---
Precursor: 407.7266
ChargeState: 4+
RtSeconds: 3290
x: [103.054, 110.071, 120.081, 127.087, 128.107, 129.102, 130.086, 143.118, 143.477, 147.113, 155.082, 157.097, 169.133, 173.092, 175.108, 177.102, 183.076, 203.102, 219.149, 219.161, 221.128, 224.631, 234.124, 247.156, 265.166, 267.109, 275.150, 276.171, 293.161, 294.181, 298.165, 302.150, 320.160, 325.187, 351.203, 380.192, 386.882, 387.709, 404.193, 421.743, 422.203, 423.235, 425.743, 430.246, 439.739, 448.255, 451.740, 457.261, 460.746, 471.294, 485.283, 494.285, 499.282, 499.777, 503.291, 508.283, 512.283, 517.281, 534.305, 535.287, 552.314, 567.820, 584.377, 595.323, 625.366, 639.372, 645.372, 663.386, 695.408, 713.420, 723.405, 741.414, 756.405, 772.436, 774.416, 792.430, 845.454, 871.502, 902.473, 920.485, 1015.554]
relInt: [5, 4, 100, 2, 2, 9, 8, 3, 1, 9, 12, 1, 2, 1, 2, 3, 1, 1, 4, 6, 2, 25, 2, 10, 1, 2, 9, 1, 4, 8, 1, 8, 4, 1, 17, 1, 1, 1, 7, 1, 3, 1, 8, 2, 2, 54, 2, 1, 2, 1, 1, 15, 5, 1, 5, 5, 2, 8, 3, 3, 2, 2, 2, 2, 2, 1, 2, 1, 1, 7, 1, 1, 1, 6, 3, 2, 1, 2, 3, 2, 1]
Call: [Acetyl]-LHELKEAGLFPGFK
Confidence: high
Other possibilities: -
Molecular formula: C78H118N18O20; Theoretical neutral mass: 1626.8770 Da; Precursor mass error: +0.2 ppm; Explained intensity: 70%; Source protein: Chromosome condensation protein dpy-27 (dpy-27, P48996); Location: 611-624; Organism: Caenorhabditis elegans; Stretches of unproven order: L1-H2, A7-G8
Peak identities: imm(H) 110.071 | imm(F) 120.081 | internal PG-CO 127.087 | a1 128.107 | y1-H2O 129.102 | y1-NH3 130.086 | y1 147.113 | internal PG 155.082 | y4^2 224.631 | a2 265.166 | internal HE 267.109 | b2-H2O 275.150 | y2-H2O 276.171 | b2 293.161 | y2 294.181 | y5^2 298.165 | internal FPG 302.150 | y3 351.203 | internal HEL 380.192 | b6-H2O^2 387.709 | b3-H2O 404.193 | b3 422.203 | y4-H2O 430.246 | y4 448.255 | b8-H2O^2 451.740 | b8^2 460.746 | b9-H2O^2 508.283 | b4 535.287 | y5 595.323 | b5-H2O 645.372 | b5 663.386 | b6-H2O 774.416 | b6 792.430 | b7-H2O 845.454 | b8-H2O 902.473 | b8 920.485 | b9-H2O 1015.554

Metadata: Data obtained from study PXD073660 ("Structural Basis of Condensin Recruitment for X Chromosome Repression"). Organism(s): Caenorhabditis elegans. Sample conditions: treatment: BS3 cross-linking; dose: 0.5 mM BS3; extract: in-gel trypsin digest of cross-linked bands. The proteins underwent trypsin digestion. Acquisition was done on Orbitrap Ascend.